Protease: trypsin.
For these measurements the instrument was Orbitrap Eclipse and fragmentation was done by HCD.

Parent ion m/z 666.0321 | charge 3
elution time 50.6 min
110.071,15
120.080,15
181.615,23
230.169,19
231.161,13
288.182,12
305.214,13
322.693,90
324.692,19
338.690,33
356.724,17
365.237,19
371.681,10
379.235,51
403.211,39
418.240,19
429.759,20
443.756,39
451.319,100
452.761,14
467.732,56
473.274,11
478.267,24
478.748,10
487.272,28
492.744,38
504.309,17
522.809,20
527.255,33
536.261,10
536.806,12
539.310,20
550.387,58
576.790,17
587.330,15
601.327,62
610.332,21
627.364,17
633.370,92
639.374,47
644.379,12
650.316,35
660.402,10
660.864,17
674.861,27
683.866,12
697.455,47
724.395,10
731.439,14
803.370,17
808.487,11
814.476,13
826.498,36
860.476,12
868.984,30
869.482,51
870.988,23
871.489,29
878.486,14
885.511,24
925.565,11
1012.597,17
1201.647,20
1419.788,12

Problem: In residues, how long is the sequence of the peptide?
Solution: The peptide has 11 residues.

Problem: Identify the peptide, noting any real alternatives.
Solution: [TMTpro]-RNS[Phospho]LESVEFVK[TMTpro] (high)

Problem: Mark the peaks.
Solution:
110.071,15 unknown
120.080,15 imm F
181.615,23 unknown
230.169,19 unknown
231.161,13 b1²⁺
288.182,12 b2²⁺
305.214,13 whole tag
322.693,90 b3-H3PO4²⁺
324.692,19 unknown
338.690,33 unknown
356.724,17 unknown
365.237,19 unknown
371.681,10 b3²⁺
379.235,51 b4-H3PO4²⁺
403.211,39 unknown
418.240,19 unknown
429.759,20 unknown
443.756,39 b5-H3PO4²⁺
451.319,100 y1
452.761,14 unknown
467.732,56 unknown
473.274,11 unknown
478.267,24 unknown
478.748,10 unknown
487.272,28 b6-H3PO4²⁺
492.744,38 b5²⁺
504.309,17 unknown
522.809,20 unknown
527.255,33 b6-H2O²⁺
536.261,10 b6²⁺
536.806,12 b7-H3PO4²⁺
539.310,20 unknown
550.387,58 y2
576.790,17 b7-H2O²⁺
587.330,15 unknown
601.327,62 b8-H3PO4²⁺
610.332,21 unknown
627.364,17 unknown
633.370,92 precursor-H3PO4³⁺
639.374,47 unknown
644.379,12 b3-H3PO4
650.316,35 b8²⁺
660.402,10 unknown
660.864,17 unknown
674.861,27 b9-H3PO4²⁺
683.866,12 unknown
697.455,47 y3
724.395,10 b10-H3PO4²⁺
731.439,14 unknown
803.370,17 unknown
808.487,11 y4-H2O
814.476,13 unknown
826.498,36 y4
860.476,12 unknown
868.984,30 unknown
869.482,51 unknown
870.988,23 unknown
871.489,29 unknown
878.486,14 unknown
885.511,24 unknown
925.565,11 y5
1012.597,17 y6
1201.647,20 b8-H3PO4
1419.788,12 unknown

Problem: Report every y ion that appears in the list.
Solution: y1, y2, y3, y4, y5 and y6.